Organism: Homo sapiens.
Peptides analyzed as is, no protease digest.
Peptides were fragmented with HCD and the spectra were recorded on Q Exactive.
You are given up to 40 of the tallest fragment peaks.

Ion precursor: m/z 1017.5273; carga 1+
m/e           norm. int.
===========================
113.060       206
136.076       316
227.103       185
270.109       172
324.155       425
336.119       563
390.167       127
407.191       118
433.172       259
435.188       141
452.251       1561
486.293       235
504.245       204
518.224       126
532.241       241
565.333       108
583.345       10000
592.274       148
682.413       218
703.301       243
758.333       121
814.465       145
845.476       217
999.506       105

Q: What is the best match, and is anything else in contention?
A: GDYVPPEKL
Certainty: 99%

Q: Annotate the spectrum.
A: 486.293 = y(4); 583.345 = y(5); 682.413 = y(6); 845.476 = y(7); 336.119 = b(3); 435.188 = b(4); 532.241 = b(5); 758.333 = b(7); 565.333 = y(5)-18; 407.191 = a(4); 504.245 = a(5); 999.506 = prec-18; 227.103 = int PE; 324.155 = int PPE; 452.251 = int PPEK; 136.076 = Imm-Y

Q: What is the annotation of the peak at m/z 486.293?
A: The peak at m/z 486.293 belongs to y(4), i.e. the last 4 residues (PEKL), charge 1+.

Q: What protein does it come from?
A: Pescadillo homolog (PES1, O00541), residues 432 to 440.